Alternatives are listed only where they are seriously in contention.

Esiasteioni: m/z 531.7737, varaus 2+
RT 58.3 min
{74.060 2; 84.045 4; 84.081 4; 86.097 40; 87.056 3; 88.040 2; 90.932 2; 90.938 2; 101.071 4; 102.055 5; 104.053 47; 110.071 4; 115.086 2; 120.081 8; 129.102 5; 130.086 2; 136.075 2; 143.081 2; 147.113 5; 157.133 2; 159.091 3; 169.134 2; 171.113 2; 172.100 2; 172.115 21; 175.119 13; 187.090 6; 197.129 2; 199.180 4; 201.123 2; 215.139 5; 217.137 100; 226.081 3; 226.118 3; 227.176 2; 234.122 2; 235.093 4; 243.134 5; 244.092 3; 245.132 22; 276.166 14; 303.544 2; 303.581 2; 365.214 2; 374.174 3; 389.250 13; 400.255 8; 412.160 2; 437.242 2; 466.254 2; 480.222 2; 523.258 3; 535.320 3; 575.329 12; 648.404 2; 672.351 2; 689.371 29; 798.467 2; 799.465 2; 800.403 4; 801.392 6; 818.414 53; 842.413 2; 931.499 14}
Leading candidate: MLENWITR, probability 0.99
Formula: C47H75N13O13S
Theoretical neutral mass: 1061.5328 Da
Backbone bonds with an ion: 7 of 7
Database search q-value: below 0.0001
Protein match: Glutamyl aminopeptidase (ENPEP, Q32LQ0)
Protein positions: 490-497
Species: Bos taurus
Order taken from the database: none
Fragment matches:
* 217.137 = a2
* 818.414 = y6
* 104.053 = M immonium
* 86.097 = L/I immonium
* 689.371 = y5
* 245.132 = b2
* 931.499 = y7
* 276.166 = y2
* 175.119 = y1
* 389.250 = y3
* 575.329 = y4
* 801.392 = y6-NH3
* 215.139 = internal IT
* 243.134 = internal LE
* 102.055 = E immonium
* 800.403 = y6-H2O
* 84.045 = E-H2O immonium
* 244.092 = internal EN
* 159.091 = W immonium
* 374.174 = b3
* 87.056 = N immonium
* 226.081 = internal EN-H2O
* 523.258 = prec-NH3++
* 74.060 = T immonium
* 197.129 = internal IT-H2O
* 466.254 = y7++
* 672.351 = y5-NH3

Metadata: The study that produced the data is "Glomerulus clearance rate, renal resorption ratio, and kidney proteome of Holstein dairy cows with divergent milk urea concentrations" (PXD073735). Species: Bos taurus. Sample conditions: strain: German Holstein; material: kidney cortex and medulla; medium: total mixed ration, 15% crude protein. enzyme=trypsin. Analysis was carried out on Q Exactive HF.